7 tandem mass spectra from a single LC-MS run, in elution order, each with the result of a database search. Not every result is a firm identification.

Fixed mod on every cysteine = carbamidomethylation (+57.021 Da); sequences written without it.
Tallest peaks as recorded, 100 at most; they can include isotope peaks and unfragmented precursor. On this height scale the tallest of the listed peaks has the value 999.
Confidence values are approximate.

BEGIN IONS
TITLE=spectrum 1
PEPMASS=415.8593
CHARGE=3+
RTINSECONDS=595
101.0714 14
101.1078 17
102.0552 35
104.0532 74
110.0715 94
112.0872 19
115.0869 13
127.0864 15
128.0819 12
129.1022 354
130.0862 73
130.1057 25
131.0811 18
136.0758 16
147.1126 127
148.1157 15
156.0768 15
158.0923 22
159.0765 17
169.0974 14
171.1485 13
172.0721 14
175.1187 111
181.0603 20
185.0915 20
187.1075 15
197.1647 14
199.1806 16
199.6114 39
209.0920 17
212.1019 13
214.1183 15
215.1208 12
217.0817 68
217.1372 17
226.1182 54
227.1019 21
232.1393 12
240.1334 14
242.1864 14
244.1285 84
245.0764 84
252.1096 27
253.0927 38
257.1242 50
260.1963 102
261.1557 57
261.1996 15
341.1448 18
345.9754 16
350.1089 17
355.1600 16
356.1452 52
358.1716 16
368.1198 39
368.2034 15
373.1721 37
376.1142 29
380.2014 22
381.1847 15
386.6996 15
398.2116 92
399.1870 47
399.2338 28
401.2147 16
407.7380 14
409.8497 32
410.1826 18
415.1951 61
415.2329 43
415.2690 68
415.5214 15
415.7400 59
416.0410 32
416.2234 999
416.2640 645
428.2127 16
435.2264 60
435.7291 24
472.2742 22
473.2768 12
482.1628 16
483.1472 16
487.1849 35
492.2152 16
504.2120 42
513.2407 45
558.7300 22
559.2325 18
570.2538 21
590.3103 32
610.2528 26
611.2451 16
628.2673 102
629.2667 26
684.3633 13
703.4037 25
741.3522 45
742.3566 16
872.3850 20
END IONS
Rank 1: KDEMLDDHNK selected as M+1 (confidence 0.99)
Bond coverage: 9 of 9
Protein match: 1-acylglycerol-3-phosphate O-acyltransferase (AXG93_3242s1290, A0A176WHA5)
Peak assignments: a1 at 101.11, immonium E at 102.06, immonium M at 104.05, immonium H at 110.07, y1-H2O at 129.10, y1-NH3 at 130.09, y1-H2O 13C at 130.11, y2++ at 131.08, y1 at 147.11, y1 13C at 148.12, y3++ at 199.61, internal DE-CO at 217.08, b2-H2O at 226.12, b2-NH3 at 227.10, b2 at 244.13, internal DE at 245.08, internal HN at 252.11, internal DH at 253.09, y4++ at 257.12, y2 at 261.16, b3-H2O at 355.16, b3-NH3 at 356.15, internal DDH at 368.12, b3 at 373.17, internal DEM at 376.11, y3-H2O at 380.20, y3-NH3 at 381.18, y3 at 398.21, parent-NH3+++ at 409.85, parent-NH3+++ 13C at 410.18, parent+++ at 415.52, internal DDHN at 482.16, b4-NH3 at 487.18, y8-H2O++ at 492.22, b4 at 504.21, y4 at 513.24, y9++ at 558.73, y9++ 13C at 559.23, y5-H2O at 610.25, y5-NH3 at 611.25, y5 at 628.27, y5 13C at 629.27, y6 at 741.35, y6 13C at 742.36, y7 at 872.39

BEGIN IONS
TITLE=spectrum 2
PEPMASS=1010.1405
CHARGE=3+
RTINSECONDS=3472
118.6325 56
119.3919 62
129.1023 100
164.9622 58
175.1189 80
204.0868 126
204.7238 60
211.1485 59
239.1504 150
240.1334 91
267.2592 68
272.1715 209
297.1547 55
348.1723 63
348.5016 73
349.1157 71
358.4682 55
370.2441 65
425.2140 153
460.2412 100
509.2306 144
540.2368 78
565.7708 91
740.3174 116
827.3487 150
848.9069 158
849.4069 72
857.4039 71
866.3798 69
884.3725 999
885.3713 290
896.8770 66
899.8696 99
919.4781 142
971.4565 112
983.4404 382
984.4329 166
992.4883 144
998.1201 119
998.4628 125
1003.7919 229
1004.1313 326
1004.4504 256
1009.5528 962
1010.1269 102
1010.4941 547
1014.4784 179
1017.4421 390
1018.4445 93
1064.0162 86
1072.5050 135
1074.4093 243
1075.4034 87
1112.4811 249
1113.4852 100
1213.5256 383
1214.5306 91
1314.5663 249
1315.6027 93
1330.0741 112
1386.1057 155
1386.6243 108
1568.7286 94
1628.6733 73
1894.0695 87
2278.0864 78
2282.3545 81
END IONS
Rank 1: QKLELSKDQVDDGEQTTEVGSAEDSYR selected as M+1 (confidence 0.99)
Bond coverage: 13 of 26
Protein match: 1-phosphatidylinositol-3-phosphate 5-kinase (AXG93_4324s1170, A0A176VZV8)
Peak assignments: y1 at 175.12, b2-H2O at 239.15, b2-NH3 at 240.13, b3 at 370.24, y3 at 425.21, y4 at 540.24, y6 at 740.32, y7 at 827.35, b15-NH3++ at 848.91, b15-NH3++ 13C at 849.41, b15++ at 857.40, y8 at 884.37, y8 13C at 885.37, y9 at 983.44, parent-H2O+++ at 1003.79, parent-H2O+++ 13C at 1004.13, b18-NH3++ at 1014.48, b19-NH3++ at 1064.02, b19++ at 1072.51, y10 at 1112.48, y10 13C at 1113.49, y11 at 1213.53, y11 13C at 1214.53, y12 at 1314.57, y25++ at 1386.11, b14-NH3 at 1568.73, y15 at 1628.67

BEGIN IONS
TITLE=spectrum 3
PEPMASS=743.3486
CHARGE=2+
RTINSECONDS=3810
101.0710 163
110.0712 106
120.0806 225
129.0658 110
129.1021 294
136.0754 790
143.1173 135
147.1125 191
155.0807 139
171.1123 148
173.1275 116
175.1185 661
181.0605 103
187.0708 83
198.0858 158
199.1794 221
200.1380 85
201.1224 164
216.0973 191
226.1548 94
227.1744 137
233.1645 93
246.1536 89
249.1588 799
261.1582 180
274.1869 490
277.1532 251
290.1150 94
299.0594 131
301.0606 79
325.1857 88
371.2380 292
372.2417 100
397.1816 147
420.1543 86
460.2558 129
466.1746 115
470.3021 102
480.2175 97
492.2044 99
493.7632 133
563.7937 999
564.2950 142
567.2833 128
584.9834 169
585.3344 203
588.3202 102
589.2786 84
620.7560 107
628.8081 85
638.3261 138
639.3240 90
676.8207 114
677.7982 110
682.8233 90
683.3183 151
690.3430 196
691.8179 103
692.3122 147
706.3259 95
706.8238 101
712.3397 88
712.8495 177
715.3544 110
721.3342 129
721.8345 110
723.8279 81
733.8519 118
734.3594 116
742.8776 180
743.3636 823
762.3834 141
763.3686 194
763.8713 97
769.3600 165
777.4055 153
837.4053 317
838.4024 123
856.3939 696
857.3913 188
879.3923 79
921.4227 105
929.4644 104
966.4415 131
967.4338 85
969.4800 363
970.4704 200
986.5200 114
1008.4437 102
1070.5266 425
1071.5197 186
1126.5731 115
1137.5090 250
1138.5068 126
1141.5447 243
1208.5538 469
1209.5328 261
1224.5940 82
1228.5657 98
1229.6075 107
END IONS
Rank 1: YIAGNEFTEADVR selected as M+1 (confidence 0.60); alternatively YIAGN(deam)EFTEADVR (confidence 0.25)
Deamidation and a 13C precursor both add about 1 Da.
Protein match: GST C-terminal domain-containing protein (AXG93_369s1470, A0A176VTV8)
Peak assignments for the leading candidate: immonium F at 120.08, immonium Y at 136.08, y1 at 175.12, a2 at 249.16, y2 at 274.19, b2 at 277.15, y4 at 460.26, internal NEFT at 492.20, y6 at 690.34, parent-H2O++ at 733.85, parent-H2O++ 13C at 734.36, y7 at 837.41, y7 13C at 838.40, b8-NH3 at 879.39, y8 at 966.44, b9-NH3 at 1008.44, y10 at 1137.51, y10 13C at 1138.51, y11 at 1208.55

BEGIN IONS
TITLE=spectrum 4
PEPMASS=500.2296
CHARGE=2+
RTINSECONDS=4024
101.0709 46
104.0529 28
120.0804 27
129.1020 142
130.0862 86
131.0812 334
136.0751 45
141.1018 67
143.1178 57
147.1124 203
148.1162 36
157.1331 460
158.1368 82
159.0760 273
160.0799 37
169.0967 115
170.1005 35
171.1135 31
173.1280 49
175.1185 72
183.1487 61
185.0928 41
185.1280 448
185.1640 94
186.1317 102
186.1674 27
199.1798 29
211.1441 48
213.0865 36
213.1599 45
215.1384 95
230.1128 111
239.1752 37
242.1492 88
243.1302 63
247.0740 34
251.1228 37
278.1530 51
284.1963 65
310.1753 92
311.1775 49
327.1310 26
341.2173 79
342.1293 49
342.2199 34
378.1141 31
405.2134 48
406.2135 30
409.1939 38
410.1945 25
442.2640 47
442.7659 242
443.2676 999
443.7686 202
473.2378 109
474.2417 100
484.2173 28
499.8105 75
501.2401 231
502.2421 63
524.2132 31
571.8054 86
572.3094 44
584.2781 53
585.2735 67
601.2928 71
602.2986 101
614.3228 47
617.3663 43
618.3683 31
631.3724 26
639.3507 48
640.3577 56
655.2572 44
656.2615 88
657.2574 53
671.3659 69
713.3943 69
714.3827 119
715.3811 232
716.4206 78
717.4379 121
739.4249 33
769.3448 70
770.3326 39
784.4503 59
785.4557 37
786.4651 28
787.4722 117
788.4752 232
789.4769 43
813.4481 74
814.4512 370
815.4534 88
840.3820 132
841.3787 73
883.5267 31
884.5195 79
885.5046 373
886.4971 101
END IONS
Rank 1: SAALMDMMK selected as M+2 (confidence 0.90)
Bond coverage: 6 of 8
Peak assignments: immonium M at 104.05, y1-H2O at 129.10, y1-NH3 at 130.09, a2 at 131.08, y1 at 147.11, y1 13C at 148.12, b2 at 159.08, b2 13C at 160.08, b3 at 230.11, y2 at 278.15, y3 at 409.19, y5 at 655.26, y5 13C at 656.26

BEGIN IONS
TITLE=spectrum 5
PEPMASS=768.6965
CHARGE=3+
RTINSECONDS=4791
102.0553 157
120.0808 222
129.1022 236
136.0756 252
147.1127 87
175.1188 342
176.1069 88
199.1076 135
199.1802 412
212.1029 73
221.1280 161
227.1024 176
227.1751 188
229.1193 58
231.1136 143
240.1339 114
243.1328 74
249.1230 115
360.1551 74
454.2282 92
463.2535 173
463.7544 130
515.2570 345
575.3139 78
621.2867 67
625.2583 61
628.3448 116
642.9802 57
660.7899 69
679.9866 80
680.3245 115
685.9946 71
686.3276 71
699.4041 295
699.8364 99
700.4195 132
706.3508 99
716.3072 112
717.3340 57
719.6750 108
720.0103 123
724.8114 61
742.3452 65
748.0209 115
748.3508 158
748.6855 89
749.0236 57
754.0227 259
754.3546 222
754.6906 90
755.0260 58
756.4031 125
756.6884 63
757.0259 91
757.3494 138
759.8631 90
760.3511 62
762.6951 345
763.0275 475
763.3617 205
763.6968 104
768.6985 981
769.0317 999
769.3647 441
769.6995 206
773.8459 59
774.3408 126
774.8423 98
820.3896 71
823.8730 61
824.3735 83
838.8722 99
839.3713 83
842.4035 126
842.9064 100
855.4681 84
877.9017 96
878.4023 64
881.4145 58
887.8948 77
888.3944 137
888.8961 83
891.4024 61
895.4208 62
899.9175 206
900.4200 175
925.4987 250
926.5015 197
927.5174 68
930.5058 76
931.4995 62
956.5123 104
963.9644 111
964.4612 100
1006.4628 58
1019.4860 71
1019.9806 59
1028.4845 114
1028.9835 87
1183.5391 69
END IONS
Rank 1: FTEKDGIDYAAVTVQLPGGER, carrying a calcium ion in place of two protons (+37.947 Da) at an undetermined site (confidence 0.90)
Protein match: 33 kDa subunit of oxygen evolving system of photosystem II (AXG93_4295s1910, A0A176WD99)
Peak assignments: immonium E at 102.06, immonium F at 120.08, immonium Y at 136.08, y1 at 175.12, internal PGG at 212.10, a2 at 221.13, b2-H2O at 231.11, b2 at 249.12, b3-H2O at 360.16, y5 at 515.26, b5 at 621.29, b11++ at 625.26, y6 at 628.34, y18+++ at 642.98, y19+++ at 685.99, y19+++ 13C at 686.33, b13-H2O++ at 716.31, y20+++ at 719.68, y20+++ 13C at 720.01, y7 at 756.40, y14++ at 757.35, parent-H2O+++ at 762.70, parent-H2O+++ 13C at 763.03, parent-H2O+++ 13C2 at 763.36, parent-H2O+++ 13C3 at 763.70, parent+++ at 768.70, parent+++ 13C at 769.03, parent+++ 13C2 at 769.36, parent+++ 13C3 at 769.70, b15++ at 838.87, b15++ 13C at 839.37, y16++ at 842.40, y16++ 13C at 842.91, y8 at 855.47, y17-NH3++ at 891.40, b16++ at 895.42, y17++ at 899.92, y17++ 13C at 900.42, y9 at 956.51, y18++ at 963.96, y18++ 13C at 964.46, y19-H2O++ at 1019.49, y19-H2O++ 13C at 1019.98, y19++ at 1028.48, y19++ 13C at 1028.98

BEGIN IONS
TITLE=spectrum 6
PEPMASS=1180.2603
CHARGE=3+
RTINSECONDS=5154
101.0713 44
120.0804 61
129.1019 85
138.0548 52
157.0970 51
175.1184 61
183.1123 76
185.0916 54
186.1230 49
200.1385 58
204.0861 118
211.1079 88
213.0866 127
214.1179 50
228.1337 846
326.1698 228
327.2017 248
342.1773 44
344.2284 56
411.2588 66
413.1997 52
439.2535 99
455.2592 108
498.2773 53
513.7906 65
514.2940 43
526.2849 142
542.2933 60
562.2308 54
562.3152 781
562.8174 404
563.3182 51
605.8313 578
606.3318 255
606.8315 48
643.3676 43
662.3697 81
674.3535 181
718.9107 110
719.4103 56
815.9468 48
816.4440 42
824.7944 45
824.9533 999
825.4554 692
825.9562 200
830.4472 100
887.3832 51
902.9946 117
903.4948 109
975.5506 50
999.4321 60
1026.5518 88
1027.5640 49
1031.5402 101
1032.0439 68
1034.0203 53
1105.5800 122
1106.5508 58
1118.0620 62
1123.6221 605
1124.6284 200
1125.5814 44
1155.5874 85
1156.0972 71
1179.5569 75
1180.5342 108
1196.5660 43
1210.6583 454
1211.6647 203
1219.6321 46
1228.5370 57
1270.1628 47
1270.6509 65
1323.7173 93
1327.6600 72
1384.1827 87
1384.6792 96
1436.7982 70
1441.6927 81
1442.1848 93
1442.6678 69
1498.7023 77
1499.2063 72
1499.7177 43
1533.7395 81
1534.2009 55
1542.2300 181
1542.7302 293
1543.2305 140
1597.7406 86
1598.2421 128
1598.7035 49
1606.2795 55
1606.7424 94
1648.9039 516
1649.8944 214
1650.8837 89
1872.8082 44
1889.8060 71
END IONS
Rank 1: LNVQSNDNNTQTFEQGVPDLISPPVRPPGFEK selected as M+1 (confidence 0.99)
Bond coverage: 19 of 31
Protein match: S1 motif domain-containing protein (AXG93_4080s1040, A0A176VUZ3)
Peak assignments: immonium Q at 101.07, immonium F at 120.08, y1-H2O at 129.10, internal GV at 157.10, internal SP at 185.09, internal NV-CO at 186.12, a2 at 200.14, b2-NH3 at 211.11, internal PD at 213.09, internal NV at 214.12, b2 at 228.13, internal PDL at 326.17, b3 at 327.20, internal NVQ at 342.18, internal LISP at 411.26, internal PDLI at 439.25, b4 at 455.26, y9++ at 513.79, a5 at 514.29, internal PDLIS at 526.28, b5 at 542.29, y10++ at 562.32, y10++ 13C at 562.82, y10++ 13C2 at 563.32, y11++ at 605.83, y11++ 13C at 606.33, y11++ 13C2 at 606.83, y12++ at 662.37, y6 at 674.35, y13++ at 718.91, y13++ 13C at 719.41, y15-H2O++ at 815.95, y15-H2O++ 13C at 816.44, y15++ at 824.95, y15++ 13C at 825.46, y15++ 13C2 at 825.96, y7 at 830.45, y17++ at 902.99, y17++ 13C at 903.49, b9 at 999.43, y9 at 1026.55, y9 13C at 1027.56, y19++ at 1031.54, y19++ 13C at 1032.04, y10 at 1123.62, y10 13C at 1124.63, y21++ at 1155.59, y21++ 13C at 1156.10, y11 at 1210.66, y11 13C at 1211.66, y22++ at 1219.63, b11 at 1228.54, y23++ at 1270.16, y12 at 1323.72, y25++ at 1384.18, y25++ 13C at 1384.68, y13 at 1436.80, y26++ at 1441.69, y26++ 13C at 1442.18, y28-NH3++ at 1533.74, y28++ at 1542.23, y28++ 13C at 1542.73, y28++ 13C2 at 1543.23, y29-NH3++ at 1597.74, y29-NH3++ 13C at 1598.24, y29++ at 1606.28, y15 at 1648.90, y15 13C at 1649.89, y15 13C2 at 1650.88, b17-NH3 at 1872.81

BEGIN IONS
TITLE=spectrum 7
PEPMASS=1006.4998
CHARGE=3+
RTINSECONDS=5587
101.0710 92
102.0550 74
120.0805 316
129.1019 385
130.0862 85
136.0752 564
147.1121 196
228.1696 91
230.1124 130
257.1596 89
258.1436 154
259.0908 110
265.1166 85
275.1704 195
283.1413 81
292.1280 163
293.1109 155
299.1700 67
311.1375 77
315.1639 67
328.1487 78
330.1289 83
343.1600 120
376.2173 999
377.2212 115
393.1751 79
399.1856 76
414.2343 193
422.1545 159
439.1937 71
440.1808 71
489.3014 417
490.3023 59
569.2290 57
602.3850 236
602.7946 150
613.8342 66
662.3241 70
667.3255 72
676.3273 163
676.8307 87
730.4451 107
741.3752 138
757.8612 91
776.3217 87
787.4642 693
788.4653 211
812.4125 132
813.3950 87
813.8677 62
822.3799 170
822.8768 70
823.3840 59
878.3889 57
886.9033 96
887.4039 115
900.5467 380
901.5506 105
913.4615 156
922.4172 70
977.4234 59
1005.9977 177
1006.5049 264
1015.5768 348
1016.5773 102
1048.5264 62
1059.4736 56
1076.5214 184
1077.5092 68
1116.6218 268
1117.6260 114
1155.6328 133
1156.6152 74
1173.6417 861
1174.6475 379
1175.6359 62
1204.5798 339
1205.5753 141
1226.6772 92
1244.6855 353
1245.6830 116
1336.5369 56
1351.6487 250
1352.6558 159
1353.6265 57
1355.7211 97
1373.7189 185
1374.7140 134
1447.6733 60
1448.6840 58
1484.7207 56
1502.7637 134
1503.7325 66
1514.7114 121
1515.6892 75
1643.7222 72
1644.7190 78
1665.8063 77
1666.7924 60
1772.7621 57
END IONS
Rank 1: VKGEPTEATYQFYEEAGTDLGQLLTQK selected as M+1 (confidence 0.99)
Bond coverage: 22 of 26
Protein match: Flavodoxin-like domain-containing protein (AXG93_4461s1430, A0A176WRJ6)
Peak assignments: immonium Q at 101.07, immonium E at 102.06, immonium F at 120.08, y1-H2O at 129.10, y1-NH3 at 130.09, immonium Y at 136.08, y1 at 147.11, b2 at 228.17, internal TQ at 230.11, y2-H2O at 257.16, y2-NH3 at 258.14, internal EE at 259.09, internal TY at 265.12, y2 at 275.17, internal FY-CO at 283.14, internal YQ at 292.13, internal YE at 293.11, internal LGQ at 299.17, internal FY at 311.14, internal KGE at 315.16, internal EPT at 328.15, internal EEA at 330.13, y3 at 376.22, y3 13C at 377.22, internal TYQ at 393.18, internal PTEA at 399.19, b4 at 414.23, internal YEE at 422.15, internal YQF at 439.19, internal FYE at 440.18, y4 at 489.30, y4 13C at 490.30, y5 at 602.39, b11++ at 602.79, y12-H2O++ at 613.83, b12-H2O++ at 667.33, b12++ at 676.33, b12++ 13C at 676.83, y6 at 730.45, b7 at 741.38, b13++ at 757.86, y7 at 787.46, y7 13C at 788.47, b8 at 812.41, b14-NH3++ at 813.87, b14++ at 822.38, b14++ 13C at 822.88, b14++ 13C2 at 823.38, b15++ at 886.90, b15++ 13C at 887.40, y8 at 900.55, y8 13C at 901.55, b9 at 913.46, b16++ at 922.42, y9 at 1015.58, y9 13C at 1016.58, a10 at 1048.53, b10 at 1076.52, y10 at 1116.62, y10 13C at 1117.63, y11-H2O at 1155.63, y11-NH3 at 1156.62, y11 at 1173.64, y11 13C at 1174.65, b11 at 1204.58, b11 13C at 1205.58, y12-H2O at 1226.68, y12 at 1244.69, y12 13C at 1245.68, b12 at 1351.65, b12 13C at 1352.66, y13-H2O at 1355.72, y13 at 1373.72, y13 13C at 1374.71, y14 at 1502.76, b13 at 1514.71

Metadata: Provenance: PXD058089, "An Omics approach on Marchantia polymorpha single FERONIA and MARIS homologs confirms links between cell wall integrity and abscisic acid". Taxonomy: Marchantia polymorpha. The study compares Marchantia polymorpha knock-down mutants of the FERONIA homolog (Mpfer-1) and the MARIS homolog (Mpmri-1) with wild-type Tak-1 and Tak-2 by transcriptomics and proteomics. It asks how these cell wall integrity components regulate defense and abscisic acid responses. The sample: run type: fraction series; material: thallus with rhizoids; pooled conditions: Tak-1, Tak-2, Mpfer-1, Mpmri-1; extract: strong cation exchange fractionation; fraction: SCX fraction 7. Cleavage enzyme: trypsin. Fragmentation by HCD; spectra measured on Q Exactive Plus.